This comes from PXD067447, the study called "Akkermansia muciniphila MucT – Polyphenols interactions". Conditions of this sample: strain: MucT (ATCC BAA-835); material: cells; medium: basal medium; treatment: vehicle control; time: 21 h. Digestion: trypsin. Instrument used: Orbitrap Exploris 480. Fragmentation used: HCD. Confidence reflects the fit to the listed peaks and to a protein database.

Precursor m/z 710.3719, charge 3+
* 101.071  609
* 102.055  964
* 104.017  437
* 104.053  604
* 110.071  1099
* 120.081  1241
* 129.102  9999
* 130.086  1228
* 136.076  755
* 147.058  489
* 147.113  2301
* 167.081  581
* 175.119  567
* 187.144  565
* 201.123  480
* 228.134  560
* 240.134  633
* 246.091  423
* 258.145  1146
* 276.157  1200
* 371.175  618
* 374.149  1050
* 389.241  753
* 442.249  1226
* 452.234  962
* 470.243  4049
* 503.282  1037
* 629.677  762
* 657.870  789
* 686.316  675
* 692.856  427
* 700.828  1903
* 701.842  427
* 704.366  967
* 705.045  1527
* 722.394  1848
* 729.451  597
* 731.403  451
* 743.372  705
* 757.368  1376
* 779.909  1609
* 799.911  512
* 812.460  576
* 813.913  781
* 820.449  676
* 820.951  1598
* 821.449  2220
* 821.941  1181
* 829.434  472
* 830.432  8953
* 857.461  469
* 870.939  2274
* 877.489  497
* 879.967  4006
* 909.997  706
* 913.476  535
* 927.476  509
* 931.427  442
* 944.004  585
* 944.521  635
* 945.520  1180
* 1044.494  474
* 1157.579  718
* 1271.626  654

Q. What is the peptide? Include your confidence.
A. [Gln->pyro-Glu]-QMKVTDETVRNDLINLEK
Reliability: 99%
Alternatives: none found

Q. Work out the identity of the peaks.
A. {"129.102": "y1-H2O", "830.432": "y14++", "470.243": "b4", "879.967": "y15++", "147.113": "y1", "870.939": "b15++", "700.828": "b12++", "722.394": "y12++", "779.909": "y13++", "757.368": "b13++", "130.086": "y1-NH3", "442.249": "a4", "276.157": "y2", "258.145": "y2-H2O", "503.282": "y4", "704.366": "precursor-H2O+++", "102.055": "E immonium", "452.234": "b4-H2O", "657.870": "y11++", "813.913": "b14++", "629.677": "y16+++", "389.241": "y3", "686.316": "b6", "371.175": "b3", "101.071": "Q immonium", "104.053": "M immonium", "729.451": "y6", "944.004": "y16++", "228.134": "int(IN)", "927.476": "b16++", "201.123": "int(VT)"}